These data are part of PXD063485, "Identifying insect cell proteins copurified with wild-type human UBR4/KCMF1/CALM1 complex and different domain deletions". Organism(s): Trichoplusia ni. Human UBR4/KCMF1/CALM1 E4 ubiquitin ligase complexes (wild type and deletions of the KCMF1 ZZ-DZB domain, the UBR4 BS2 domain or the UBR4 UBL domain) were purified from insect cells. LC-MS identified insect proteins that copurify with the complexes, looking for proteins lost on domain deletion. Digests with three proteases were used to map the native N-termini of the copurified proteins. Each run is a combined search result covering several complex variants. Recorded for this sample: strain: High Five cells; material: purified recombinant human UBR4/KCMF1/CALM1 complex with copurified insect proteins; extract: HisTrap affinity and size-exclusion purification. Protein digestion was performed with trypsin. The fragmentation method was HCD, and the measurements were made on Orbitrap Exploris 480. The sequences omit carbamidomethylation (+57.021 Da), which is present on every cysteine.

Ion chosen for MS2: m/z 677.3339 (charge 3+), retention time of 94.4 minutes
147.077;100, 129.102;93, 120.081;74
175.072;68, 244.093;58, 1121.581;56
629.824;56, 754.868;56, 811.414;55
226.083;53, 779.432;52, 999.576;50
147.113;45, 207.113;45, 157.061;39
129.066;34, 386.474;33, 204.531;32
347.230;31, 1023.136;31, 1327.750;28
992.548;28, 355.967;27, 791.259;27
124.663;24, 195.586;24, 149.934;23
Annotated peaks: y1 +K 147.11; y3 +SL 347.23; y7 779.43; y9 +NV 992.55; y10 +E 1121.58; y11^2 +H 629.82; y13^2 +SY 754.87; y14^2 +I 811.41; b2 +SS 175.07; y1-H2O 129.10; b2-H2O 157.06; b3-H2O 244.09; a2 147.08; imm. F 120.08
Proposed peptides:
* SSSFISYHENVADVFSLK, probability 99%
Formula: C92H136N22O30
Precursor mass error: +0.3 ppm
Intensity explained: 65%
Cleavages seen: 9 of 17
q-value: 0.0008
Observed mass: 2028.980 Da